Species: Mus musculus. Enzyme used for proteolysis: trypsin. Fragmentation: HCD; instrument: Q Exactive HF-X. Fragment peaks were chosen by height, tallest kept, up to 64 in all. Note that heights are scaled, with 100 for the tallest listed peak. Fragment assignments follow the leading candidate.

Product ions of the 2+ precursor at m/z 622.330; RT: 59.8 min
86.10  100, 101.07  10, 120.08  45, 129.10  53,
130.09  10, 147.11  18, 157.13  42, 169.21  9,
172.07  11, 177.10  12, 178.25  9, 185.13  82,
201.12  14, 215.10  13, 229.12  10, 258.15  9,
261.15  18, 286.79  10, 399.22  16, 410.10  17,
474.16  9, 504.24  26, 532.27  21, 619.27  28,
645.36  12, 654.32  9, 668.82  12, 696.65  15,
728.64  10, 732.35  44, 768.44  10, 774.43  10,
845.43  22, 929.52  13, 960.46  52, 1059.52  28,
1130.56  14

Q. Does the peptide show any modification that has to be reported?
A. None.

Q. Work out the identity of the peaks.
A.
| m/z | ion |
|---|---|
| 147.11 | y1 |
| 261.15 | y2 |
| 504.24 | y4 |
| 619.27 | y5 |
| 732.35 | y6 |
| 845.43 | y7 |
| 960.46 | y8 |
| 1059.52 | y9 |
| 1130.56 | y10 |
| 185.13 | b2 |
| 399.22 | b4 |
| 129.10 | y1-H2O |
| 130.09 | y1-NH3 |
| 157.13 | a2 |
| 201.12 | internal DI-CO |
| 215.10 | internal VD |
| 229.12 | internal DI |
| 86.10 | immonium L/I |

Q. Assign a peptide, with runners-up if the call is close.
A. LAVDILDNENK 0.99

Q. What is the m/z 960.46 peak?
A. It is y8 at m/z 960.46: the last 8 residues (DILDNENK), charge 1+.